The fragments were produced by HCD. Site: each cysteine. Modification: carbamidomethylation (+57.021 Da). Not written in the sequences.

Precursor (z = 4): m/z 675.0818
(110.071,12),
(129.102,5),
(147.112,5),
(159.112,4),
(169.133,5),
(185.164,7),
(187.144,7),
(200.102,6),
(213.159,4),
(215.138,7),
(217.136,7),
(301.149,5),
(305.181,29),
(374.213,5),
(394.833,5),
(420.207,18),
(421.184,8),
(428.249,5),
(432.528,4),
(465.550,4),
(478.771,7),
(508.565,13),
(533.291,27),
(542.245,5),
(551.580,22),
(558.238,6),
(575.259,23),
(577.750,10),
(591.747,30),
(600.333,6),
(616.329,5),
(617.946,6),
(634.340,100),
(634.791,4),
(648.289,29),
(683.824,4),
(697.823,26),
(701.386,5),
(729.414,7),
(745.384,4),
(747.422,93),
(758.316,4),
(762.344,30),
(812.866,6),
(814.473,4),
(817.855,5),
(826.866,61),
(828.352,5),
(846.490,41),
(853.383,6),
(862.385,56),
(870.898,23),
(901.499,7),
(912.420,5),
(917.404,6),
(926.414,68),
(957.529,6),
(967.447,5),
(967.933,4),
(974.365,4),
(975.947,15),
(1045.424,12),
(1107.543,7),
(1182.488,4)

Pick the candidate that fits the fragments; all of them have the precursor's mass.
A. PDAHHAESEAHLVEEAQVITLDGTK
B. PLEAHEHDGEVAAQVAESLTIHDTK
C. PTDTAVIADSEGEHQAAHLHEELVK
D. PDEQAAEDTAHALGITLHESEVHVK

A. For the b and y ions, the match counts are 28 for A, 2 for B, 1 for C and 1 for D.

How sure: 99%
Labelled peaks: 110.07 -> immonium H, 129.10 -> y1-H2O+, 147.11 -> y1+, 185.16 -> int(LV-CO), 187.14 -> int(IT-CO), 200.10 -> int(AQ), 213.16 -> int(LV), 215.14 -> int(IT), 305.18 -> y3+, 374.21 -> y7++, 394.83 -> b11+++, 420.21 -> y4+, 421.18 -> b4+, 432.53 -> b12+++, 465.55 -> b13+++, 478.77 -> y9-H2O++, 508.57 -> b14+++, 533.29 -> y5+, 551.58 -> b15+++, 558.24 -> b5+, 575.26 -> b16+++, 591.75 -> b11++, 616.33 -> y6-H2O+, 617.95 -> b17+++, 634.34 -> y6+, 648.29 -> b12++, 697.82 -> b13++, 729.41 -> y7-H2O+, 747.42 -> y7+, 758.32 -> b7+, 762.34 -> b14++, 817.86 -> b15-H2O++, 826.87 -> b15++, 846.49 -> y8+, 853.38 -> b16-H2O++, 862.39 -> b16++, 917.40 -> b17-H2O++, 926.41 -> b17++, 957.53 -> y9-NH3+, 975.95 -> b18++, 1045.42 -> b10+, 1182.49 -> b11+